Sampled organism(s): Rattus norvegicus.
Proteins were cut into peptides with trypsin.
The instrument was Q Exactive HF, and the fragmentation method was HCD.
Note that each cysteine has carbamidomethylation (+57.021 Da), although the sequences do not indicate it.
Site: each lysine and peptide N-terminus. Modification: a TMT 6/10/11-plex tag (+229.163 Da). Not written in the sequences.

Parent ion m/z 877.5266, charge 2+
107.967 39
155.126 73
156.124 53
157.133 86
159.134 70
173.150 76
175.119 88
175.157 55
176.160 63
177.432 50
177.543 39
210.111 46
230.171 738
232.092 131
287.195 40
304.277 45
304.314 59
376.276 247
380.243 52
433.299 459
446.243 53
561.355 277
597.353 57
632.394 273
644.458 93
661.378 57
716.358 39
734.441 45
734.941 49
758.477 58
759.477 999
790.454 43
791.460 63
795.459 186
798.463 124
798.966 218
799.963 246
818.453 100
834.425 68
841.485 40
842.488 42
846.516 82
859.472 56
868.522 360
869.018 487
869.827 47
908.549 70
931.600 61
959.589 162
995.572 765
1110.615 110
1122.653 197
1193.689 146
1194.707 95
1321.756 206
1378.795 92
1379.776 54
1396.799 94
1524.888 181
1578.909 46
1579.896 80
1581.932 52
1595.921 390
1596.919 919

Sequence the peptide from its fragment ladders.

The precursor m/z of 877.5266 at charge 2+ translates to a neutral mass of 1753.039 Da.

y series, read from the C-terminus, beginning at water plus a proton (19.018):
y1 376.276: +357.258 = K(+229.16)
y2 433.299: +57.023 = G
y3 561.355: +128.056 = Q
y4 632.394: +71.039 = A
y5 795.459: +163.065 = Y
y6 908.549: +113.090 = L/I
y7 995.572: +87.023 = S
y8 1110.615: +115.043 = D
Whole peptide (MH+) minus the last y ion: 643.43 = a gap consistent with G + K(+229.16), after taking off the terminal +229.16

We read the b series from the N-terminus, starting from a proton (1.007):
b1 287.195: +286.188 = G with the terminal +229.16
b2 644.458: +357.263 = K(+229.16)
b3 759.477: +115.019 = D
b4 846.516: +87.039 = S
b5 959.589: +113.073 = L/I
b6 1122.653: +163.064 = Y
b7 1193.689: +71.036 = A
b8 1321.756: +128.067 = Q
b9 1378.795: +57.039 = G
From the last b ion to the whole peptide (MH+ - H2O): 357.24 = K(+229.16)

So the match is GKDSLYAQGK, and its mass works out to 1753.034 Da. Telling L from I takes more than these masses.

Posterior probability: 99%
Peak identities: 376.276 y1, 433.299 y2, 561.355 y3, 632.394 y4, 795.459 y5, 908.549 y6, 995.572 y7, 1110.615 y8, 734.441 y9++, 287.195 b1, 644.458 b2, 759.477 b3, 846.516 b4, 959.589 b5, 1122.653 b6, 1193.689 b7, 597.353 b7++, 1321.756 b8, 661.378 b8++, 1378.795 b9, 931.600 a5, 868.522 prec-H2O++, 869.018 prec-NH3++, 230.171 intact tag, 734.941 y9++ isotope